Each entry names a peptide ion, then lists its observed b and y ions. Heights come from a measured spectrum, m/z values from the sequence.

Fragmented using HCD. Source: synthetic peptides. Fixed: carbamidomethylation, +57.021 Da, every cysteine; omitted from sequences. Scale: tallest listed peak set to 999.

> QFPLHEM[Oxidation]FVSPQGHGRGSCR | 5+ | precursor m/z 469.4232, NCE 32
175.119	85	y1
276.134	15	b2
277.133	57	y7^3
296.140	18	y8^3
346.666	73	y6^2
371.177	337	y10^3
373.187	15	b3
400.188	135	y11^3
415.196	138	y7^2
443.707	731	y8^2
507.736	344	y9^2
556.262	999	y10^2
599.778	813	y11^2
649.313	122	y12^2
722.847	72	y13^2
829.385	13	y7

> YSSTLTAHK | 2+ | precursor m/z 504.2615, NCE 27
147.113	331	y1
251.103	412	b2
284.172	120	y2
355.209	83	y3
379.214	218	y7^2
422.730	181	y8^2
456.257	203	y4
569.341	200	y5
670.388	274	y6
757.420	999	y7
844.452	683	y8
861.410	75	b8

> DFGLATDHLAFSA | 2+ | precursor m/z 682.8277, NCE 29
177.087	733	y2
263.103	441	b2
320.124	999	b3
324.155	225	y3
433.208	104	b4
485.735	41	b9^2
504.245	70	b5
508.277	32	y5
521.254	95	b10^2
594.788	38	b11^2
638.304	58	b12^2
645.336	119	y6
760.362	67	y7
857.379	92	b8
861.410	282	y8
932.447	610	y9
970.463	186	b9
1041.500	565	b10
1045.531	108	y10
1102.553	380	y11
1188.568	330	b11

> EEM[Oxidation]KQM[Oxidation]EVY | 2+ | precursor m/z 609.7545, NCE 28
182.081	999	y1
259.092	145	b2
281.150	513	y2
410.192	41	y3
469.683	427	b7^2
519.218	109	b8^2
557.228	48	y4
662.281	57	b5
809.317	131	b6
813.381	152	y6
938.359	469	b7
960.417	198	y7
1037.428	122	b8

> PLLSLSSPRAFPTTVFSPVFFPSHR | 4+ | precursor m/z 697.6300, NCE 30
175.119	77	y1
211.144	231	b2
248.635	63	y4^2
322.169	45	y5^2
324.228	75	b3
399.210	31	y3
411.260	37	b4
493.764	293	y8^2
496.263	338	y4
524.344	29	b5
537.280	79	y9^2
585.338	43	b11^2
643.331	198	y5
660.348	42	y11^2
684.388	94	b13^2
697.371	999	y18^3
734.912	192	b14^2
784.446	101	b15^2
790.399	368	y6
889.468	154	y7
901.496	96	b17^2
986.521	345	y8
1073.553	110	y9
1169.668	64	b11
1220.621	56	y10

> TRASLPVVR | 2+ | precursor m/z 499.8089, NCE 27
175.119	999	y1
258.156	239	b2
313.685	220	b6^2
363.219	47	b7^2
449.285	147	y8^2
470.309	298	y4
529.309	204	b5
670.425	217	y6
725.430	664	b7
741.462	996	y7
824.499	899	b8

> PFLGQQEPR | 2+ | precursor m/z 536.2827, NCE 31
175.119	137	y1
245.128	653	b2
272.172	346	y2
358.213	152	b3
401.214	54	y3
414.222	64	y7^2
415.234	35	b4
487.756	70	y8^2
529.273	107	y4
543.293	28	b5
657.331	88	y5
714.353	793	y6
800.394	81	b7
827.437	999	y7
974.505	316	y8

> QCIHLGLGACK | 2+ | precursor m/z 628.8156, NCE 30
147.113	999	y1
289.096	257	b2
307.143	350	y2
378.181	75	y3
402.181	42	b3
428.229	268	y8^2
435.202	246	y4
484.771	41	y9^2
539.240	85	b4
548.286	118	y5
564.786	80	y10^2
605.308	715	y6
652.324	50	b5
709.345	34	b6
718.392	424	y7
822.429	85	b7
855.451	458	y8
950.488	88	b9
968.535	207	y9
1110.518	30	b10
1128.565	34	y10

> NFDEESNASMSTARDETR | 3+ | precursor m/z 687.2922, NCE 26
262.119	131	b2
276.167	30	y2
377.146	40	b3
405.209	9	y3
506.188	12	b4
577.267	59	y10^2
612.786	46	y11^2
635.231	8	b5
669.807	78	y12^2
713.323	241	y13^2
777.844	225	y14^2
842.366	287	y15^2
899.879	999	y16^2
973.413	26	y17^2

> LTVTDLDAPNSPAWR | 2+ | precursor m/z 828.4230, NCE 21
175.119	63	y1
215.139	54	b2
314.207	24	b3
361.198	39	y2
415.255	80	b4
432.235	11	y3
529.288	206	y4
530.282	173	b5
563.786	5	y10^2
616.320	58	y5
621.299	9	y11^2
643.366	101	b6
671.823	73	y12^2
721.357	138	y13^2
730.363	37	y6
758.393	183	b7
771.881	15	y14^2
827.416	999	y7
829.430	249	b8
898.453	336	y8
926.483	8	b9
1013.480	426	y9
1040.526	19	b10
1126.564	140	y10
1127.558	126	b11
1241.591	127	y11
1295.648	13	b13
1342.639	150	y12
1441.707	26	y13
1481.727	18	b14